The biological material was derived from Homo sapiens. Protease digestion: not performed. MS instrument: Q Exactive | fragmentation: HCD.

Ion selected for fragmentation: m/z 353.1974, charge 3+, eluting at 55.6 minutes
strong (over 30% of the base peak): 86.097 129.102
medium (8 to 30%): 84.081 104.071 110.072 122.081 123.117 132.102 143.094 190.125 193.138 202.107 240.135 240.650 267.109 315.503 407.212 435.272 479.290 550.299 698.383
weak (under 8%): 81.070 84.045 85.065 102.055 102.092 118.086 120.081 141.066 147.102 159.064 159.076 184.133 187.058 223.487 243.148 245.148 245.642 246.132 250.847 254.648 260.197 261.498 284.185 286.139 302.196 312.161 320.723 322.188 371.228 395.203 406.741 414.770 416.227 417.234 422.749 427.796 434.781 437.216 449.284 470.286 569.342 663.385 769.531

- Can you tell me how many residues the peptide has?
  Residues: 8.

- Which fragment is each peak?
  132.102	y1
435.272	y3
550.299	y4
663.385	y5
267.109	b2
395.203	b3
254.648	b4++
312.161	b5++
245.642	b4-H2O++
246.132	b4-NH3++
371.228	internal EKL
84.045	immonium E-H2O
84.081	immonium K-NH3
86.097	immonium L/I
102.055	immonium E
110.072	immonium H
120.081	immonium F

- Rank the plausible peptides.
    HEKLDFRL, probability 99%

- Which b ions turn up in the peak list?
  b2, b3, b4 and b5.

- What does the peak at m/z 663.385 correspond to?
  m/z 663.385 is labelled y5, which refers to the last 5 residues (LDFRL), charge 1+.